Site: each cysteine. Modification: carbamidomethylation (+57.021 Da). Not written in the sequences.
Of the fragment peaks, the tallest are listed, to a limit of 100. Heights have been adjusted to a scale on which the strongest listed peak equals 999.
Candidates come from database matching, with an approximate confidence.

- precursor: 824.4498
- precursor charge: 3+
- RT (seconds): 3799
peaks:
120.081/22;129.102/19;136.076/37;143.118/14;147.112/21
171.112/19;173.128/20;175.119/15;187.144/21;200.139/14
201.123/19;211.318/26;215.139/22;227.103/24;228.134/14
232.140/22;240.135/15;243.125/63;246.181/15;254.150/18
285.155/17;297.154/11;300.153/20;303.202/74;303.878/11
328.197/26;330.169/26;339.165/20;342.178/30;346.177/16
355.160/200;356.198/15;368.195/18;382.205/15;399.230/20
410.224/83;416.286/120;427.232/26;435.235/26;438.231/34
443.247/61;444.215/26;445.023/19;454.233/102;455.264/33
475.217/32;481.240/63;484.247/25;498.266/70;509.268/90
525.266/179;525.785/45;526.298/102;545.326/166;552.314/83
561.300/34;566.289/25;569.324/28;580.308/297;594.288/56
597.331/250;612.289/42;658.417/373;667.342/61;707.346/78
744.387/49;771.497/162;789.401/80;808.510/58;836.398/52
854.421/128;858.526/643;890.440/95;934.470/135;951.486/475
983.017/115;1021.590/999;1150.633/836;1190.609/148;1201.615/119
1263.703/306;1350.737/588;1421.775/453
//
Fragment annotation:
147.11 y(1) +K
246.18 y(2) +V
303.20 y(3) +G
416.29 y(4) +L
545.33 y(5) +E
658.42 y(6) +L
771.50 y(7) +I
858.53 y(8) +S
1021.59 y(9) +Y
1150.63 y(10) +E
1263.70 y(11) +L
1350.74 y(12) +S
1421.78 y(13) +A
171.11 b(2) +VA
228.13 b(3) +G
342.18 b(4) +N
455.26 b(5) +I
526.30 b(6) +A
597.33 b(7) +A
951.49 b(10) +PEQ
129.10 y(1)-H2O
438.23 b(5)-NH3
509.27 b(6)-NH3
580.31 b(7)-NH3
934.47 b(10)-NH3
1190.61 b(13)-H2O
143.12 a(2)
200.14 a(3)
173.13 internal SL-CO
201.12 internal SL
227.10 internal PE
240.14 internal AAP
285.16 internal GNI
300.15 internal ELG
355.16 internal PEQ
443.25 internal SILE
525.27 internal PEQVA
136.08 imm Y
Peptide call: VAGNIAAPEQVASLEYSILELGVK - firm, 99%
PTMs: none
Mass error: -1.8 ppm
Protein match: Carbonic anhydrase (PPAR00522_LOCUS15150, A0A7S0VDS3)
Residues: 104-127
Measured neutral mass: 2470.328 Da
Order not fixed by the main ion series: V1-A2, P8-Q10

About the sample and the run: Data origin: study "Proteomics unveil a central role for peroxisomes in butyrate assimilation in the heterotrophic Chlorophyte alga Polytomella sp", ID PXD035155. The analysed material came from Polytomella sp. SAG 198.80. Sample conditions: strain: SAG 198.80; material: cells; medium: HBP medium with butyrate (1 gC/L); time: exponential growth phase. Proteins were cut into peptides with trypsin. Data acquired on Q Exactive HF.